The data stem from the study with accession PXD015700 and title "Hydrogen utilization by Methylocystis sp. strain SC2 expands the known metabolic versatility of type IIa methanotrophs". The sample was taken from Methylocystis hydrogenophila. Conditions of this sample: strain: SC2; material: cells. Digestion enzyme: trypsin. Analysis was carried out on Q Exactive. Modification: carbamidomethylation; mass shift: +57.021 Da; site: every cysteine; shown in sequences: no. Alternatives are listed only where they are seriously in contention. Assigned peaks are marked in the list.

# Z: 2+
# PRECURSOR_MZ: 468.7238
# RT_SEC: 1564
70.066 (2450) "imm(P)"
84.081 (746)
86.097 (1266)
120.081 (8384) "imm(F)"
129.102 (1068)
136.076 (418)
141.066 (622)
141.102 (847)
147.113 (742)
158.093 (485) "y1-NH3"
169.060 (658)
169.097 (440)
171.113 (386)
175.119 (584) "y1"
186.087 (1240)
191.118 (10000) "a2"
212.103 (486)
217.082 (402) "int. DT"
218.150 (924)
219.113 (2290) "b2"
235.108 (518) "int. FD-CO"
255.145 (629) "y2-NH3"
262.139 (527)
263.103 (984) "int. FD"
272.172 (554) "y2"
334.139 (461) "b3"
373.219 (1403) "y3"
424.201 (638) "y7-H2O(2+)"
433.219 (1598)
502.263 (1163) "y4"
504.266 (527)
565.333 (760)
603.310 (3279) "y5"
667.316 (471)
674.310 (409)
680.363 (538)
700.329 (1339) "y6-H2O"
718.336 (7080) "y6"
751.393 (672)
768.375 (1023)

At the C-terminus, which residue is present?
Residue: arginine (R).

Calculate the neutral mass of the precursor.
935.433 Da = 2 × (m/z − 1.00728).

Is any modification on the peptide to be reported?
No, nothing to report.

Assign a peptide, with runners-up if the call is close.
AFDTETPR - firm

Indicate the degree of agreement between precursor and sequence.
Error -1.9 ppm vs. calculated m/z 468.7247.

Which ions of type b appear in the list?
b2 and b3.

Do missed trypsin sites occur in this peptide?
No, none.

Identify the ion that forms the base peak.
The identity of the m/z 191.118 peak is a2: the first 2 residues (AF), charge 1+, minus CO.